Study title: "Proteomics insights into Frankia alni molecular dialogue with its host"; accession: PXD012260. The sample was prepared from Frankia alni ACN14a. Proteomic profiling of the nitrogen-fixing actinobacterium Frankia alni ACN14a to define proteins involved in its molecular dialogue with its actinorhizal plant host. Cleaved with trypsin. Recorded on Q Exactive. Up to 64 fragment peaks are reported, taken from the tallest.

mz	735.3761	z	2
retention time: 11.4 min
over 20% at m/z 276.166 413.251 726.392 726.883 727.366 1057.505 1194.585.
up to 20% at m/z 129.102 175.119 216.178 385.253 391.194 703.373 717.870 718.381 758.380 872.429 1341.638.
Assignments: 276.166: y(2), 1057.505: y(11), 1194.585: b(14), 413.251: b(5), 1341.638: y(15), 175.119: y(1), 385.253: a(5), 872.429: y(9), 758.380: y(8), 391.194: y(3)
Putative peptide: KGGAVGQNGGGPVDTR [90%]
Bonds covered: 7 of 15 | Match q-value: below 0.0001 | Protein match: HTH hxlR-type domain-containing protein (FRAAL0387, Q0RTN6) | Position in protein: 5-20 | Protein's organism: Frankia alni | Order not shown by the fragments: G2-V5, G6-Q7, G9-V13